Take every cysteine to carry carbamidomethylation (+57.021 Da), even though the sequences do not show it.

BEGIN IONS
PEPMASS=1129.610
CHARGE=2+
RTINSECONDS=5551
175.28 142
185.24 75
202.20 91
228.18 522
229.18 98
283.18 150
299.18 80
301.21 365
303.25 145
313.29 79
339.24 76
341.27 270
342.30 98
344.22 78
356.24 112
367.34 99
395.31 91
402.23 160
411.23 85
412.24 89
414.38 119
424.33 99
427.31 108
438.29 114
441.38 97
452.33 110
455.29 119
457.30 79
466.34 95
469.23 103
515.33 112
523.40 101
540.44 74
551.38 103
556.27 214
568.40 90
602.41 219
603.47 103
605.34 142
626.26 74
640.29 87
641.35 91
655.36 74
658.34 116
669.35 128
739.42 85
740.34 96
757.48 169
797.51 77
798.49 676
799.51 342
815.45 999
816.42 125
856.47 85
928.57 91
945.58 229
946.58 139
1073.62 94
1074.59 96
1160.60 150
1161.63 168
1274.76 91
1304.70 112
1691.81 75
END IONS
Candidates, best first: {"LNLAGVSGSADLSQFPVSLVQR": "99%"}
Share of listed intensity explained: 41%; Bond coverage: 15 of 21; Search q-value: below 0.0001; Measured neutral mass: 2257.205 Da
Fragment assignments:
m/z 175.28: y1
m/z 228.18: b2
m/z 303.25: y2
m/z 313.29: a3
m/z 341.27: b3
m/z 395.31: b4-NH3
m/z 402.23: y3
m/z 412.24: b4
m/z 441.38: a5
m/z 452.33: b5-NH3
m/z 469.23: b5
m/z 515.33: y4
m/z 540.44: a6
m/z 551.38: b6-NH3
m/z 568.40: b6
m/z 602.41: y5
m/z 603.47: y5 M+1
m/z 655.36: b7
m/z 798.49: y7
m/z 928.57: y8-NH3
m/z 945.58: y8
m/z 946.58: y8 M+1
m/z 1073.62: y9
m/z 1160.60: y10

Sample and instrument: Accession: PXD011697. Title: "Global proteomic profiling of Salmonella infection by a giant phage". Sample details: organism: Salmonella enterica serovar Typhimurium; material: cells; medium: M9CA medium with glucose. Enzymatic digestion was performed using trypsin. The mass spectrometer was Orbitrap Fusion Lumos. Fragment tolerance: 0.5 m/z.